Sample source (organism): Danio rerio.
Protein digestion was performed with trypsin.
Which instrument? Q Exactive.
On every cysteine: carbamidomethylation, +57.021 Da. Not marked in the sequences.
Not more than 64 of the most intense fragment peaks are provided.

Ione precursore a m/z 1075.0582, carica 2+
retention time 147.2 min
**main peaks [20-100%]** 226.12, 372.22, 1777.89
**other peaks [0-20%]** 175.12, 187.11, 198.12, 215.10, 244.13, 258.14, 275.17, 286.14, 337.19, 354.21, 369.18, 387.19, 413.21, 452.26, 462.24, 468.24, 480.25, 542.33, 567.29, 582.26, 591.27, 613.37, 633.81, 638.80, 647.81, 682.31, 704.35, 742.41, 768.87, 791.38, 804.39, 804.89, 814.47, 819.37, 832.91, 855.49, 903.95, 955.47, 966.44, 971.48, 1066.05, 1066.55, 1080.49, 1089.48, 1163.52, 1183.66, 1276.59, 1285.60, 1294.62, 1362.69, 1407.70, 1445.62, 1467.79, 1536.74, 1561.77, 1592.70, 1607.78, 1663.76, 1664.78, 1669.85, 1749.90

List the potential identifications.
AAVTHSDHFNTLLEAGLPQK
Confidence: 98%

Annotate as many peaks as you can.
198.12 is internal PQ-CO, 226.12 is internal PQ, 258.14 is y2-NH3, 275.17 is y2, 354.21 is y3-H2O, 372.22 is y3, 452.26 is a5, 462.24 is b5-H2O, 480.25 is b5, 542.33 is y5, 567.29 is b6, 582.26 is b11-H2O++, 591.27 is b11++, 613.37 is y6, 638.80 is b12-H2O++, 647.81 is b12++, 682.31 is b7, 704.35 is b13++, 742.41 is y7, 768.87 is b14++, 791.38 is a8, 804.39 is b15++, 804.89 is b15++ isotope, 819.37 is b8, 832.91 is b16++, 855.49 is y8, 903.95 is y16++, 966.44 is b9, 1066.05 is precursor-H2O++, 1066.55 is precursor-H2O++ isotope, 1080.49 is b10, 1163.52 is b11-H2O, 1183.66 is y11, 1276.59 is b12-H2O, 1294.62 is b12, 1407.70 is b13, 1467.79 is y13, 1536.74 is b14, 1607.78 is b15, 1664.78 is b16, 1669.85 is y15, 1777.89 is b17

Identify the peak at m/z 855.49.
The peak at m/z 855.49 is assigned to y8, which represents the last 8 residues (LEAGLPQK), charge 1+.